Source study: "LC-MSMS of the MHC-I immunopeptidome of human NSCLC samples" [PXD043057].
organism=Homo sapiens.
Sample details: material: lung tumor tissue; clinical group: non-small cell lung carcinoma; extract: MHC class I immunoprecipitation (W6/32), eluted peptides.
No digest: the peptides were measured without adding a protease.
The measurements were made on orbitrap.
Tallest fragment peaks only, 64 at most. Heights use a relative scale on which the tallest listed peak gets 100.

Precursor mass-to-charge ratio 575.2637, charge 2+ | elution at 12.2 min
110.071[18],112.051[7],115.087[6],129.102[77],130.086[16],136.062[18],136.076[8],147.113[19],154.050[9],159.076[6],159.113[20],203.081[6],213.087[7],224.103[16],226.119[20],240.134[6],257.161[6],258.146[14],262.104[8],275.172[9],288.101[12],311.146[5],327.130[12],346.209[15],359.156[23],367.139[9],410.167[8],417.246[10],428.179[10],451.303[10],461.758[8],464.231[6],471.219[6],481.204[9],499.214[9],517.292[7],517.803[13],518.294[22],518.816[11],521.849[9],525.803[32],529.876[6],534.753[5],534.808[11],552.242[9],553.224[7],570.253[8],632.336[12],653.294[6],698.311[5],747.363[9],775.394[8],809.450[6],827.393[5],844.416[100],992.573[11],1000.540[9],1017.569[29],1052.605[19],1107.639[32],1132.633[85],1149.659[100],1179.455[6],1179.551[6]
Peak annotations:
147.113 y1
275.172 y2
346.209 y3
417.246 y4
518.294 y5
632.336 y6
747.363 y7
844.416 y8
159.076 b2
129.102 y1-H2O
130.086 y1-NH3
257.161 y2-H2O
258.146 y2-NH3
827.393 y8-NH3
288.101 b3-H2O
327.130 int. PDN
428.179 int. PDNT
499.214 int. PDNTA
570.253 int. PDNTAA
Interpretation: ASM(+15.99)PDNTAAQK - 0.99
PTMs: oxidation on M3 | Calculated monoisotopic mass: 1148.5132 Da | Observed mass: 1148.513 Da | Residues whose order the peaks leave open: A1-S2